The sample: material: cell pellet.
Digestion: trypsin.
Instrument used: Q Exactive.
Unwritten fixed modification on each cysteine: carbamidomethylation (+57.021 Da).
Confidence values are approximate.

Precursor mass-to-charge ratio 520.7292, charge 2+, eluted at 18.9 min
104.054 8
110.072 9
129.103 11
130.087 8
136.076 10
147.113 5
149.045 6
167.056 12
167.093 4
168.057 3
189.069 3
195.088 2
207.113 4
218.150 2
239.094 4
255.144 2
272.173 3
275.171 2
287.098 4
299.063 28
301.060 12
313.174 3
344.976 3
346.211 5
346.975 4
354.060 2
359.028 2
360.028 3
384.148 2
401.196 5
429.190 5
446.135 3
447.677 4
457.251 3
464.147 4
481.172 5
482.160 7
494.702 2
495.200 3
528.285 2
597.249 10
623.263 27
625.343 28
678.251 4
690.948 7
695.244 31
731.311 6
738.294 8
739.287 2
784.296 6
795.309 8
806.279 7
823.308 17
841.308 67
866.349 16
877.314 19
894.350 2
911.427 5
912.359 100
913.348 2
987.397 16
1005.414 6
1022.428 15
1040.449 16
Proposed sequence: AYGHIDAGAK with a calcium ion in place of two protons (+37.947 Da) (unlocalised)
Probability correct: 90%
Neutral mass: 1039.444 Da
What each peak is: 147.113 = y1 | 218.150 = y2 | 275.171 = y3 | 346.211 = y4 | 429.190 = b4 | 695.244 = b6 | 823.308 = b8 | 894.350 = b9 | 447.677 = b9^2+ | 129.103 = y1-H2O | 130.087 = y1-NH3 | 481.172 = y5-H2O | 482.160 = y5-NH3 | 731.311 = y7-H2O | 207.113 = a2 | 401.196 = a4 | 795.309 = a8 | 866.349 = a9 | 1040.449 = p | 110.072 = immonium H | 136.076 = immonium Y